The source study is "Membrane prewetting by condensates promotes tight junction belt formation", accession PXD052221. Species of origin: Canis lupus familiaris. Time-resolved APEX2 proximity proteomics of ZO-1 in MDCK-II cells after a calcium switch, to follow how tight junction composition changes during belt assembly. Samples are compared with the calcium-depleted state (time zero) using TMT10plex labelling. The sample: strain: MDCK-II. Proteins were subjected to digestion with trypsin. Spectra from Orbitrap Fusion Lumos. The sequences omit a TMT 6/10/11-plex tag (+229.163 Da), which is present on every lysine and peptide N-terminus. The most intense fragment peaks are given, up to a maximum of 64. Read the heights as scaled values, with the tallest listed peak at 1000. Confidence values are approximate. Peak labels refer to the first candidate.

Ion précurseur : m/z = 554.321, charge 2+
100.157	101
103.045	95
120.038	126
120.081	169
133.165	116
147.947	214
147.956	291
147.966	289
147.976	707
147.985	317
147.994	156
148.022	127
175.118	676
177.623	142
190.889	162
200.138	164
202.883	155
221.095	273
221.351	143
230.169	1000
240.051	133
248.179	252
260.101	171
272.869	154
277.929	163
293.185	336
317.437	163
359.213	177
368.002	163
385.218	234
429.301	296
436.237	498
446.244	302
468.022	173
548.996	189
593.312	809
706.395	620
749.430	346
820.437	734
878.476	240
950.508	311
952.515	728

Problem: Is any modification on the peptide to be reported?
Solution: None.

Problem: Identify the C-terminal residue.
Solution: Arginine, i.e. R.

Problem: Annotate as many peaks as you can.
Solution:
- y1 +R, 175.118
- y6, 749.430
- b1 +E, 359.213
- b2 +S, 446.244
- b3 +F, 593.312
- b4 +L, 706.395
- b5 +N, 820.437
- y3-17, 385.218
- imm F, 120.081
- whole tag, 230.169

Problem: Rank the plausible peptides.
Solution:
1) ESFLNLR (very likely, 95%)

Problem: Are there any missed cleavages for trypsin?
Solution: No, none.

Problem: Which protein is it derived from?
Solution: FGFR1 onco partner 2 (FGFR1OP2, A0A8C0PI13), residues 223 to 229.

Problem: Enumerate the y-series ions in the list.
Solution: y1 and y6.